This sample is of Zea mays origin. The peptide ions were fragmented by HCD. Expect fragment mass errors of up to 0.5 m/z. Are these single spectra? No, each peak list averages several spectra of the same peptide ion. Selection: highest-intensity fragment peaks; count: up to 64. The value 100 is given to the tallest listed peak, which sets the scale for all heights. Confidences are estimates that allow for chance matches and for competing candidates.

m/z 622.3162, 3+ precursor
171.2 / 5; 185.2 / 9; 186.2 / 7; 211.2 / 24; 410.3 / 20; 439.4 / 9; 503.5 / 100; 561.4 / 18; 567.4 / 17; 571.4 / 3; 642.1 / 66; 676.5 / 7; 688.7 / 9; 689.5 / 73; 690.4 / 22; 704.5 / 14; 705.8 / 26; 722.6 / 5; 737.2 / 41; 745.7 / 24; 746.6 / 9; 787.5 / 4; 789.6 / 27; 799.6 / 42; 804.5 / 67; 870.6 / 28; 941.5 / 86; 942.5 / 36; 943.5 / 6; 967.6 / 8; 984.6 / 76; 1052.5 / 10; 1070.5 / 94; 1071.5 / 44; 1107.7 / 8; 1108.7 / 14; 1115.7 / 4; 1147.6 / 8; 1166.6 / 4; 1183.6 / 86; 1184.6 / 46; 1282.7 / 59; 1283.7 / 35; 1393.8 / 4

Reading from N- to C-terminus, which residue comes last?
Arginine, symbol R.

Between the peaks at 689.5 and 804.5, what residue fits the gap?
The observed gap, 115.0, agrees with the residue mass of aspartate (D), 115.0.

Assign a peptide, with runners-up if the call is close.
FPIPQVIEHDQEAWR - confident

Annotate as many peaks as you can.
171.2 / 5 [unassigned]; 185.2 / 9 [unassigned]; 186.2 / 7 [unassigned]; 211.2 / 24 [unassigned]; 410.3 / 20 [unassigned]; 439.4 / 9 [unassigned]; 503.5 / 100 [y12^3+]; 561.4 / 18 [y4]; 567.4 / 17 [unassigned]; 571.4 / 3 [unassigned]; 642.1 / 66 [y10^2+]; 676.5 / 7 [unassigned]; 688.7 / 9 [unassigned]; 689.5 / 73 [y5]; 690.4 / 22 [y5 iso1]; 704.5 / 14 [unassigned]; 705.8 / 26 [y11^2+]; 722.6 / 5 [unassigned]; 737.2 / 41 [unassigned]; 745.7 / 24 [y12-H2O^2+]; 746.6 / 9 [unassigned]; 787.5 / 4 [y6-NH3]; 789.6 / 27 [unassigned]; 799.6 / 42 [unassigned]; 804.5 / 67 [y6]; 870.6 / 28 [unassigned]; 941.5 / 86 [y7]; 942.5 / 36 [y7 iso1]; 943.5 / 6 [unassigned]; 967.6 / 8 [unassigned]; 984.6 / 76 [unassigned]; 1052.5 / 10 [y8-H2O]; 1070.5 / 94 [y8]; 1071.5 / 44 [y8 iso1]; 1107.7 / 8 [unassigned]; 1108.7 / 14 [unassigned]; 1115.7 / 4 [unassigned]; 1147.6 / 8 [unassigned]; 1166.6 / 4 [y9-NH3]; 1183.6 / 86 [y9]; 1184.6 / 46 [y9 iso1]; 1282.7 / 59 [y10]; 1283.7 / 35 [y10 iso1]; 1393.8 / 4 [y11-NH3]